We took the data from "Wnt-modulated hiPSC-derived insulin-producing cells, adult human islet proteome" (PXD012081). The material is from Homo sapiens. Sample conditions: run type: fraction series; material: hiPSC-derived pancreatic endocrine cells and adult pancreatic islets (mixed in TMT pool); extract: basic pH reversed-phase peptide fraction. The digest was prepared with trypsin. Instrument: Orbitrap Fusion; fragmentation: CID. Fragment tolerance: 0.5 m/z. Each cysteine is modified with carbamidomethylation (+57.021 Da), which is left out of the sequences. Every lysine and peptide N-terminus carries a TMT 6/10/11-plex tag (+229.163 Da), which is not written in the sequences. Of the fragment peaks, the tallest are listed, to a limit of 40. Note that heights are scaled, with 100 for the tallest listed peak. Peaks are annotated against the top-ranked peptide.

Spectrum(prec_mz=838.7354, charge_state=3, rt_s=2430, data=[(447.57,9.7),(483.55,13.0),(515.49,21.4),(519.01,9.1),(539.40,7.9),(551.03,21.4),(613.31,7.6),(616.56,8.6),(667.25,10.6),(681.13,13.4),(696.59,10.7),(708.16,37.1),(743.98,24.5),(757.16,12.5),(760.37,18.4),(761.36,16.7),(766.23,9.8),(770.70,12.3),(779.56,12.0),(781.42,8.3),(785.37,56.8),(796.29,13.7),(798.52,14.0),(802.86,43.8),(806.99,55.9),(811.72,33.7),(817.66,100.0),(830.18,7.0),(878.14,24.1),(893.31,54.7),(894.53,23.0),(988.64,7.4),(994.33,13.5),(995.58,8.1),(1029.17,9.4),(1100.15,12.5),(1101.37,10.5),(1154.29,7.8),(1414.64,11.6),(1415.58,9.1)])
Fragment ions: 515.49 b7²⁺, 539.40 y2, 551.03 b8²⁺, 613.31 b3, 667.25 y3, 681.13 b10²⁺, 708.16 y9²⁺, 760.37 b4, 796.29 y4, 811.72 b12²⁺, 878.14 y13²⁺, 893.31 y5, 988.64 b15²⁺, 994.33 y6, 1029.17 b7, 1154.29 y7, 1414.64 y9, 1415.58 y9 13C
Candidates, best first:
  M[Oxidation]VHM[Oxidation]PGDAPYCTPEQYK	secure, 99%
Modified residues: oxidation on M1 and oxidation on M4; Theoretical neutral mass: 2513.1795 Da; Matched intensity: 40%; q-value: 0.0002; From protein: Acid-sensing ion channel 1 (ASIC1, P78348); Residues: 327-343; Observed mass: 2513.184 Da; Order not fixed by the main ion series: M1-H3, P5-D7, P9-Y10, Y16-K17